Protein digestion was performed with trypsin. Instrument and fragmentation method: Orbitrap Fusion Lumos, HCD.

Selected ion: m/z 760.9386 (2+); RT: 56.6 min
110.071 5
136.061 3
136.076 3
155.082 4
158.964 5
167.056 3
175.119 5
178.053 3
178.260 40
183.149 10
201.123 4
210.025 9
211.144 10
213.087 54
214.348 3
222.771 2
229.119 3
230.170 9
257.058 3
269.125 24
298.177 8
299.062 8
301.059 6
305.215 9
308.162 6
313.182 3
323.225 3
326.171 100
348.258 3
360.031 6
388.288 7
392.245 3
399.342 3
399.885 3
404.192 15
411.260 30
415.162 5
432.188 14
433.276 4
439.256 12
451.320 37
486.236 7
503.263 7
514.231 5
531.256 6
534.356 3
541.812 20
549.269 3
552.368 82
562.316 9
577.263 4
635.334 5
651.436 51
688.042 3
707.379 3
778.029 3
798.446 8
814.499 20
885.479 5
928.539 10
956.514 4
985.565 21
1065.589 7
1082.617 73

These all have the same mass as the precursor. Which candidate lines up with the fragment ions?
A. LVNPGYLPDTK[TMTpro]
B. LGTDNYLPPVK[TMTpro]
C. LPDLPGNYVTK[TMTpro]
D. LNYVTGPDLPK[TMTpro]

LPDLPGNYVTK[TMTpro], labeled C. How many b and y ions match? 2 for A, 1 for B, 12 for C and 1 for D.

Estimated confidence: very strong
Peak annotations:
mz,ion
326.171,b3
552.368,y2
1082.617,y7
213.087,internal PD
651.436,y3
451.320,y1
411.260,a4
269.125,internal PGN
985.565,y6
541.812,y7++
814.499,y4
432.188,internal PGNY
439.256,b4
928.539,y5
211.144,b2
183.149,a2
305.215,intact tag
298.177,a3
1065.589,y7-NH3
308.162,b3-H2O
531.256,internal PGNYV
155.082,internal PG
201.123,internal VT
707.379,b7
136.076,imm(Y)
534.356,y2-H2O
229.119,internal DL